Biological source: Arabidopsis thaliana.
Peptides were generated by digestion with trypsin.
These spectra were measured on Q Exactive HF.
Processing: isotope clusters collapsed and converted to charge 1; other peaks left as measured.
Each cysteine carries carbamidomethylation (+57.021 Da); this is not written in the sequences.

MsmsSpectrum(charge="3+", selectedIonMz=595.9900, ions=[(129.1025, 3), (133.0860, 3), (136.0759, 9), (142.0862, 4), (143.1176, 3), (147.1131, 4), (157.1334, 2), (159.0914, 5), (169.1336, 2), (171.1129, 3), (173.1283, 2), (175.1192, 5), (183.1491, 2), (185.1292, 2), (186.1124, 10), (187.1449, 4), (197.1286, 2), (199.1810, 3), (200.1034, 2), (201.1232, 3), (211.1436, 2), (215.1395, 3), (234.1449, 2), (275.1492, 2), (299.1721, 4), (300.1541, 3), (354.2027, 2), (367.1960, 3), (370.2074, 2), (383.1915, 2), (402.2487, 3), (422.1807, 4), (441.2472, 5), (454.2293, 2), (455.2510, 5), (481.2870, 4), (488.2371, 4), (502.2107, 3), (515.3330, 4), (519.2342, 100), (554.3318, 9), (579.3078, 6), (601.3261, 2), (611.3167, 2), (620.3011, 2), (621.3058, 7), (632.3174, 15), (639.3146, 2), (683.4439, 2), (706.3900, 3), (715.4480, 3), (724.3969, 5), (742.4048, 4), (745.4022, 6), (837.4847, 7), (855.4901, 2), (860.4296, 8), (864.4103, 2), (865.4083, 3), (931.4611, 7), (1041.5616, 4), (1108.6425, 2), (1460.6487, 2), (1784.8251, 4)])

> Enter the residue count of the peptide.
17 amino acid residues.

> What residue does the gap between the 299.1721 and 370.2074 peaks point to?
Measured gap 71.0353 versus residue mass 71.0371: a match to alanine (A).

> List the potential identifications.
VAQAALSTLADLIPSCR, probability 0.99

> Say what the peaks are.
175.1192 is y1, 422.1807 is y3, 519.2342 is y4, 632.3174 is y5, 745.4022 is y6, 860.4296 is y7, 931.4611 is y8, 171.1129 is b2, 299.1721 is b3, 370.2074 is b4, 441.2472 is b5, 554.3318 is b6, 742.4048 is b8, 855.4901 is b9, 1041.5616 is b11, 502.2107 is y4-17, 724.3969 is b8-18, 837.4847 is b9-18, 143.1176 is a2, 157.1334 is internal AL-28, 173.1283 is internal LS-28, 183.1491 is internal IP-28, 185.1292 is internal AL, 187.1449 is internal TL-28, 197.1286 is internal TL-18, 200.1034 is internal AQ, 201.1232 is internal LS, 211.1436 is internal IP, 215.1395 is internal TL, 300.1541 is internal LAD

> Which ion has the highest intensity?
At m/z 519.2342: y4, corresponding to the last 4 residues (PSCR), charge 1+.